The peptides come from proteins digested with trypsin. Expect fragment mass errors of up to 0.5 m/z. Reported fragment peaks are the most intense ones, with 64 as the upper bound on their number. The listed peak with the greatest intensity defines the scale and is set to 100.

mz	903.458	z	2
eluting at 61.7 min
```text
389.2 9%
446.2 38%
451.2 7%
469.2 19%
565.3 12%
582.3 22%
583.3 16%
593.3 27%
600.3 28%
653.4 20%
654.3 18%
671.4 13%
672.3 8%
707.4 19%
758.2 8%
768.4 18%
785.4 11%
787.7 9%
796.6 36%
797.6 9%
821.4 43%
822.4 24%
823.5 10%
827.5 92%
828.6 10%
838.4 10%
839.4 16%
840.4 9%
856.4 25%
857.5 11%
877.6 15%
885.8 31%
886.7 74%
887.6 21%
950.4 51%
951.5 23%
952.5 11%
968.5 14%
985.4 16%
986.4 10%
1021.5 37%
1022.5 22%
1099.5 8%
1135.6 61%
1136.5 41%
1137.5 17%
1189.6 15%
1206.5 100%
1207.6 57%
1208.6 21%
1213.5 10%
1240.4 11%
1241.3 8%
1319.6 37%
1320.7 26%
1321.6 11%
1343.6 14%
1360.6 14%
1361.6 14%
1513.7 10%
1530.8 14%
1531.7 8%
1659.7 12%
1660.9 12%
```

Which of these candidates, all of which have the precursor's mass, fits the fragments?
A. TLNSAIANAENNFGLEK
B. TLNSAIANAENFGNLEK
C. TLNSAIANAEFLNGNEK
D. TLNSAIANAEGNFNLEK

The answer is A, TLNSAIANAENNFGLEK.

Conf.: near certain, 99%
Peak annotations: {"y3": 389.2, "y4": 446.2, "b5-H2O": 469.2, "b6-H2O": 582.3, "y5": 593.3, "b6": 600.3, "b7-H2O": 653.4, "b7": 671.4, "y6": 707.4, "b8-NH3": 768.4, "b8": 785.4, "y15^2": 796.6, "y7": 821.4, "y7 13C": 822.4, "b9-H2O": 838.4, "b9-NH3": 839.4, "b9-NH3 13C": 840.4, "b9": 856.4, "b9 13C": 857.5, "y8": 950.4, "y8 13C": 951.5, "b10-NH3": 968.5, "b10": 985.4, "b10 13C": 986.4, "y9": 1021.5, "y9 13C": 1022.5, "b11": 1099.5, "y10": 1135.6, "y10 13C": 1136.5, "y11": 1206.5, "y11 13C": 1207.6, "b12": 1213.5, "y12": 1319.6, "y12 13C": 1320.7, "b13-NH3": 1343.6, "b13": 1360.6, "b13 13C": 1361.6, "b15-NH3": 1513.7, "b15": 1530.8, "b15 13C": 1531.7, "b16": 1659.7, "b16 13C": 1660.9}